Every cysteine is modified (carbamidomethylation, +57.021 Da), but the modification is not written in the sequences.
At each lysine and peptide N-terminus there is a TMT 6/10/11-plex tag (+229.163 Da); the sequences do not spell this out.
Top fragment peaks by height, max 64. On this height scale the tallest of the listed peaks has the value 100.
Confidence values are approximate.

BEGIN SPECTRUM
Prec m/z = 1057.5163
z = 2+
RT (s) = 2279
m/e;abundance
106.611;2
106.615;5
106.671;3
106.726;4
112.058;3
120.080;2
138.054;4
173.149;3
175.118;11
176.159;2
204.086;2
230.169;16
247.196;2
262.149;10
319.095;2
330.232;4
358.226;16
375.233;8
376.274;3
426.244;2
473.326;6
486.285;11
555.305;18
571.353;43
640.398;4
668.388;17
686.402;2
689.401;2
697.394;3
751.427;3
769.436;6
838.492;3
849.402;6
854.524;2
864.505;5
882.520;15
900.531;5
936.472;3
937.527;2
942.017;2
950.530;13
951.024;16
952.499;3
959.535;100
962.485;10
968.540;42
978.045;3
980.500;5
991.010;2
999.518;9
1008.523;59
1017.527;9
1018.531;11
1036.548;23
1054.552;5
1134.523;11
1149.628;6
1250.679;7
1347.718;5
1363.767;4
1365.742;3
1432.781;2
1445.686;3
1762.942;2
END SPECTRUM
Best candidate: QQS[Phospho]ITLPNQGS[Phospho]PVLSR
Estimated confidence: very high, 99%
Modified residues: phosphorylation on S3 and phosphorylation on S11 | Molecular formula: C81[13C]4H147N24[15N]O33P2 | Calculated monoisotopic mass: 2113.0173 Da | Explained intensity: 51% | Cleavages seen: 7 of 15 | Source protein: Tensin-1 isoform X1 (tns1b, A0A8M9PT37) | Protein positions: 1376-1391 | Precursor neutral mass: 2113.018 Da | Stretches of unproven order: S3-L6, P7-S11, P12-V13
Peak assignments: 175.118 = y1, 230.169 = cleaved tag, 262.149 = y2, 330.232 = a1, 358.226 = b1, 375.233 = y3, 486.285 = b2, 555.305 = b3-H3PO4, 571.353 = y5, 668.388 = b4-H3PO4, 697.394 = y7-H3PO4, 769.436 = b5-H3PO4, 849.402 = b5-H2O, 882.520 = b6-H3PO4, 952.499 = a6, 962.485 = b6-H2O, 980.500 = b6, 1008.523 = p-H3PO4 2+, 1036.548 = y10-H3PO4, 1134.523 = y10, 1149.628 = y11-H3PO4, 1250.679 = y12-H3PO4, 1363.767 = y13-H3PO4, 1445.686 = b11-H3PO4

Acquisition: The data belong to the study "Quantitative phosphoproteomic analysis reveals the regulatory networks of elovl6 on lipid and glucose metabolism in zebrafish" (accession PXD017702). The sample analysed here came from Danio rerio. Conditions of this sample: material: liver; extract: IMAC phosphopeptide enrichment; tmt mix: wild type and elovl6 knockout livers. Cleavage enzyme: trypsin. Fragment spectra were generated by HCD and measured on Q Exactive Plus.